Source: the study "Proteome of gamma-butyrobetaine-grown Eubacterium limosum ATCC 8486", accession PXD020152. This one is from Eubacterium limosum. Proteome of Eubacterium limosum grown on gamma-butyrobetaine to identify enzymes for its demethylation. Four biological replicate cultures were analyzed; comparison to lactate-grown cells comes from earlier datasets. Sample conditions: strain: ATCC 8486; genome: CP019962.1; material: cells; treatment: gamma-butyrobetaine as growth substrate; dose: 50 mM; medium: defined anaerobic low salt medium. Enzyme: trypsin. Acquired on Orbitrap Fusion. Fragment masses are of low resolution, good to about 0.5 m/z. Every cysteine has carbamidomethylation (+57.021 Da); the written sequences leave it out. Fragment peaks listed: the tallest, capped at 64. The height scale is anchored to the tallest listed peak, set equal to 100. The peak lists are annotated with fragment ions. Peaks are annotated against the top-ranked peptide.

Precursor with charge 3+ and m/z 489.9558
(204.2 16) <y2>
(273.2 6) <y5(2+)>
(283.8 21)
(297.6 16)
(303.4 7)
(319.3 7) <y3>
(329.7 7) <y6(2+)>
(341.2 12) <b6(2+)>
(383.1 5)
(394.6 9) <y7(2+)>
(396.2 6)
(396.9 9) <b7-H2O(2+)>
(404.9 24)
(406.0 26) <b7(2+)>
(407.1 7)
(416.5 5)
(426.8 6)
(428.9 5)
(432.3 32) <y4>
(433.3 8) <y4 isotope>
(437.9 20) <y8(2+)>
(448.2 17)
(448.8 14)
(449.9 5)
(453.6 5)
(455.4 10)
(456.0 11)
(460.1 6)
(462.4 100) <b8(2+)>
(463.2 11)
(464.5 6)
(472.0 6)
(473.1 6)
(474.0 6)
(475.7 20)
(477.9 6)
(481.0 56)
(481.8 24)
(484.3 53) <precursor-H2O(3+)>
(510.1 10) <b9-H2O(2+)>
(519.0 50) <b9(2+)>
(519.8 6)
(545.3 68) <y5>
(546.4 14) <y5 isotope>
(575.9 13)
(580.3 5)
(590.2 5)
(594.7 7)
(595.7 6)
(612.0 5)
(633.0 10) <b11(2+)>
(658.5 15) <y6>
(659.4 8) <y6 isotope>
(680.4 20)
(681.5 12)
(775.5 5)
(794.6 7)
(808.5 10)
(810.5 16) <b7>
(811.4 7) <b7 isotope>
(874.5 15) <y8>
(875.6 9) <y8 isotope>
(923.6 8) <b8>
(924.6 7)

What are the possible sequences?
VRQPLSEIIIDGK
ID confidence: 99%
Close rivals: none